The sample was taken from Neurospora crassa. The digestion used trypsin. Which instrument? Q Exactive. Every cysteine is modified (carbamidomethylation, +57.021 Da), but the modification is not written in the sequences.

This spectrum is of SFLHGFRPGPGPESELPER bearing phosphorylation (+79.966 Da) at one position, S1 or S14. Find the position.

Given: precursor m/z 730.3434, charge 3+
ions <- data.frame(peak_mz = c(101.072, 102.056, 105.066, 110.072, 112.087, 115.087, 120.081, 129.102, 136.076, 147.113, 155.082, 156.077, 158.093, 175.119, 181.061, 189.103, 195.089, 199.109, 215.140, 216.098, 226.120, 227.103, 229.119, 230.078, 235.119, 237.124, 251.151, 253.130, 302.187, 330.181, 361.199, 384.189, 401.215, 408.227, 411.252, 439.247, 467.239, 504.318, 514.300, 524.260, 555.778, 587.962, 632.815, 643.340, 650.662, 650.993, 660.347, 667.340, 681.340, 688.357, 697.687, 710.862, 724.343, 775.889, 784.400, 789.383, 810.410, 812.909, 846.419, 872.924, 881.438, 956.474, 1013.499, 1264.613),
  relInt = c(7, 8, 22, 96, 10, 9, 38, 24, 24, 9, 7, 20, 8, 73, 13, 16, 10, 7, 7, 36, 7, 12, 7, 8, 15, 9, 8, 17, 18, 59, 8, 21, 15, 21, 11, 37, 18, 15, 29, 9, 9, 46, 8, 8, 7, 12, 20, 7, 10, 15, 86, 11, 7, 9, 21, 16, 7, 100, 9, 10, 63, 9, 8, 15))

Take y14^2+ at 784.400, y15^2+ at 812.909 and y16^2+ at 881.438: this evidence fits S1 and not S14. Position of the modification: S1. Written out: S(+79.97)FLHGFRPGPGPESELPER.

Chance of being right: 99%
Labelled peaks:
812.91  y15^2+
110.07  Imm-H
697.69  precursor-H3PO4^3+
175.12  y1
881.44  y16^2+
330.18  b3-H3PO4
587.96  y16^3+
120.08  Imm-F
514.30  y4
384.19  y3-NH3
784.40  y14^2+
467.24  b4-H3PO4
789.38  b15-H3PO4^2+
401.22  y3
1264.61  y12
227.10  int(PE)
710.86  y13^2+
681.34  b13-H3PO4^2+
872.92  y16-NH3^2+
112.09  Imm-R-NH3
195.09  int(HG)
524.26  b5-H3PO4
956.47  y8
555.78  y10^2+
775.89  y14-NH3^2+
643.34  y5
632.82  y12^2+
158.09  y1-NH3
361.20  int(GFR)
1013.50  y9
102.06  Imm-E
251.15  int(LH)
199.11  int(PE-CO)
724.34  precursor-H2O^3+
155.08  int(PG)